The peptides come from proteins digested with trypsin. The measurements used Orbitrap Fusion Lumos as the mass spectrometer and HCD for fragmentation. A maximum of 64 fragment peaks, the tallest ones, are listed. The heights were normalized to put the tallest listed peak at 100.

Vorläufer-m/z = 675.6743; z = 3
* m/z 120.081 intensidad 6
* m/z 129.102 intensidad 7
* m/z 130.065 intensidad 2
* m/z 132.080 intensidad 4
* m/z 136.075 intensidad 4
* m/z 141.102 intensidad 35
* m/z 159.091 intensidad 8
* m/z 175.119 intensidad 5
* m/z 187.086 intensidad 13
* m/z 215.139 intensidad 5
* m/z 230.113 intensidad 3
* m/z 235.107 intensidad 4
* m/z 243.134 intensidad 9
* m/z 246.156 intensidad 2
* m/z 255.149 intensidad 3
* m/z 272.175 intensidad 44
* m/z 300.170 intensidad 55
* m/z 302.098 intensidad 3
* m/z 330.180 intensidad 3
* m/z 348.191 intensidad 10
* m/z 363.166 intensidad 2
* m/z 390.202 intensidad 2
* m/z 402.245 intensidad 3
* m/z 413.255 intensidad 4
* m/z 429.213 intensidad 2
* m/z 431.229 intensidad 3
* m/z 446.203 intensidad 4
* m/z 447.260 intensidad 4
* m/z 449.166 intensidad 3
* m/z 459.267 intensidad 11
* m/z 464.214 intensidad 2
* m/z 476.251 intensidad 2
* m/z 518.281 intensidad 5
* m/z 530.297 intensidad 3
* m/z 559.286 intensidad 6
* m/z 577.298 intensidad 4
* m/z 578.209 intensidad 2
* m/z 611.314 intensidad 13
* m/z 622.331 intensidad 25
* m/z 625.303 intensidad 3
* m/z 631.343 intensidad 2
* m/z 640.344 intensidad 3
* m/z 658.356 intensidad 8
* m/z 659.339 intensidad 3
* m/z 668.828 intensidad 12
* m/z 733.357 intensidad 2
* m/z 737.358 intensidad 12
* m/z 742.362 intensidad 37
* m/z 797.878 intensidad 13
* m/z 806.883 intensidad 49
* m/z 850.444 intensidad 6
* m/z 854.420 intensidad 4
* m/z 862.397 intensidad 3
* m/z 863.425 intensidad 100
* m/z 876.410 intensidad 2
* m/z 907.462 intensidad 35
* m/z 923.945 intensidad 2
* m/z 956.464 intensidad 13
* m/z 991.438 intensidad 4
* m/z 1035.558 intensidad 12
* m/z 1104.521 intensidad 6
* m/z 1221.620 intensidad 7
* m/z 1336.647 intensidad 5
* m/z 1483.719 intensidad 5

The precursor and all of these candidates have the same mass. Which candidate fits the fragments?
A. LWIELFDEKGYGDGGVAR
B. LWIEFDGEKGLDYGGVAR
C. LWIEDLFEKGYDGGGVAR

Option: B; peptide: LWIEFDGEKGLDYGGVAR. Counting the matched b and y ions gives 11 for A, 21 for B and 11 for C.

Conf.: secure, 99%
Fragment ions:
175.119: y1 +R
246.156: y2 +A
402.245: y4 +GV
459.267: y5 +G
622.331: y6 +Y
737.358: y7 +D
850.444: y8 +L
907.462: y9 +G
1035.558: y10 +K
518.281: y10++
1221.620: y12 +GE
611.314: y12++
1336.647: y13 +D
668.828: y13++
1483.719: y14 +F
742.362: y14++
806.883: y15++ +E
863.425: y16++ +I
956.464: y17++ +W
300.170: b2 +LW
413.255: b3 +I
733.357: y14-H2O++
797.878: y15-H2O++
854.420: y16-H2O++
272.175: a2
215.139: internal IE-CO
243.134: internal IE
302.098: internal DGE
390.202: internal IEF
429.213: internal WIE
449.166: internal EFDG
120.081: immonium F
136.075: immonium Y
159.091: immonium W